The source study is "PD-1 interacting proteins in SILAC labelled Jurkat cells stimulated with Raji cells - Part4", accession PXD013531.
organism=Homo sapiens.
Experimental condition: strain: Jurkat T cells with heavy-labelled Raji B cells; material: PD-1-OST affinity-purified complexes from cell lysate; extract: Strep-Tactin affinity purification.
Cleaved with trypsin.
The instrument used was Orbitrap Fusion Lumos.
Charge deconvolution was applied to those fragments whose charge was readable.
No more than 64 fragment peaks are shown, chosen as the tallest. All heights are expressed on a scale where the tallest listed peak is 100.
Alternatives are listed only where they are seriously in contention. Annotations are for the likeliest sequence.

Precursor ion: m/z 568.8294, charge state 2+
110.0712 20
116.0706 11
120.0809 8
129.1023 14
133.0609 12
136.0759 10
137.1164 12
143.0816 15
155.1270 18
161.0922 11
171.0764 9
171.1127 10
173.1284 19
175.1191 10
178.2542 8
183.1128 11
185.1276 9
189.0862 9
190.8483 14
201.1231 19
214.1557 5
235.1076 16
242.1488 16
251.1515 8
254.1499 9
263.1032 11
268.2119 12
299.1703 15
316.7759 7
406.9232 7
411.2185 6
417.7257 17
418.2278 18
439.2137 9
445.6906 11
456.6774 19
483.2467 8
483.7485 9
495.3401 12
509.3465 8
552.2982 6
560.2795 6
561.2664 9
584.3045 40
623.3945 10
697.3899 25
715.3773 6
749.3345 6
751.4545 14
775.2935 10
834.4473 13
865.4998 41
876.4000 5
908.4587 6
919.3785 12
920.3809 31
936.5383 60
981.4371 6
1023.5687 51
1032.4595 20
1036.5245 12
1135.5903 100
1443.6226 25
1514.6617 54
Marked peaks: 936.5383 (y(8)) | 1023.5687 (y(9)) | 865.4998 (y(7)) | 201.1231 (b(2)) | 173.1284 (a(2)) | 155.1270 (y(1)) | 751.4545 (y(6)) | 495.3401 (y(4)) | 268.2119 (y(2)) | 137.1164 (y(1)-H2O) | 183.1128 (b(2)-H2O) | 623.3945 (y(5)) | 254.1499 (b(3)-H2O)
Likeliest peptide: LSANQQNILK(+8)
How sure: 99%
PTMs: a heavy SILAC label on K10
Chemical formula: C42[13C]6H85N13[15N]2O16
Protein match: Transmembrane protein 33 (TMEM33, P57088)
Protein positions: 149-158
Species: Homo sapiens